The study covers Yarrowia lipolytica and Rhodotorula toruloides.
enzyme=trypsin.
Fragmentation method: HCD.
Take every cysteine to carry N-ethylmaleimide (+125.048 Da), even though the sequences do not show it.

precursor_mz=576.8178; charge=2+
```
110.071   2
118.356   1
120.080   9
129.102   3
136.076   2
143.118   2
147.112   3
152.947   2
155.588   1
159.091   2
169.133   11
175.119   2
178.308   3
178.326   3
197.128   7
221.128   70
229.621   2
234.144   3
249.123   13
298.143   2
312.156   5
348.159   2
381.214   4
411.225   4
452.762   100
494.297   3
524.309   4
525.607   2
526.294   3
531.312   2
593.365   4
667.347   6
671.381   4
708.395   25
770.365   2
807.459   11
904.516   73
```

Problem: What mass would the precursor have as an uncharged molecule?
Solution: 1151.621 Da. Working: subtract the proton mass 1.00728 from the m/z, then multiply by 2.

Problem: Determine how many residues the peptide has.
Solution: It has 10 residues.

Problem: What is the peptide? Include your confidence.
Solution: TFPVDVLFSK
ID confidence: 99%

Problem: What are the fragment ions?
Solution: 147.112 [y1], 234.144 [y2], 381.214 [y3], 494.297 [y4], 593.365 [y5], 708.395 [y6], 807.459 [y7], 904.516 [y8], 452.762 [y8++], 526.294 [y9++], 249.123 [b2], 129.102 [y1-H2O], 221.128 [a2], 169.133 [int(PV-CO)], 197.128 [int(PV)], 312.156 [int(PVD)], 411.225 [int(PVDV)], 524.309 [int(PVDVL)], 120.080 [imm. F]

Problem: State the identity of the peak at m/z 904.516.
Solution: At m/z 904.516: y8, corresponding to the last 8 residues (PVDVLFSK), charge 1+.